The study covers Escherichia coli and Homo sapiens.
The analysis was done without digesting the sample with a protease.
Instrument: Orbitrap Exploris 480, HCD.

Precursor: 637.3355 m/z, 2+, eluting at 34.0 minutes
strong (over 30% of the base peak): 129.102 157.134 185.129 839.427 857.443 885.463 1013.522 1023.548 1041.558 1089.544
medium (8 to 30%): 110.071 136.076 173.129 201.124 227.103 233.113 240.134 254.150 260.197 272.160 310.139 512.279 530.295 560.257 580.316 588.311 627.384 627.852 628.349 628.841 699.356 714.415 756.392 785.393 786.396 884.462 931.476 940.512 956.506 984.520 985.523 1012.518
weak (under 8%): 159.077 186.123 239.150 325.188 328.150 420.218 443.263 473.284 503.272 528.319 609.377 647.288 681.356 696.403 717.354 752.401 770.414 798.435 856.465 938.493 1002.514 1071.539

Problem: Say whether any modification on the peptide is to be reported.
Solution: The answer is no.

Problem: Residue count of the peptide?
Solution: Its length is 13 residues.

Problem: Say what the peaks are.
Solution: 157.134 (a2); 1023.548 (b11-H2O); 185.129 (b2); 1041.558 (b11); 1089.544 (y11); 714.415 (b8); 233.113 (y2); 940.512 (b10); 627.384 (b7); 560.257 (y5); 931.476 (y9); 272.160 (b3); 254.150 (b3-H2O); 512.279 (b11-H2O++); 310.139 (internal PET-H2O); 1002.514 (y10); 325.188 (b4-H2O); 328.150 (internal PET); 696.403 (b8-H2O); 609.377 (b7-H2O); 647.288 (y6); 1071.539 (y11-H2O); 528.319 (b6)

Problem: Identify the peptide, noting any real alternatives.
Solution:
1) ALSAGKVSPETVD	99%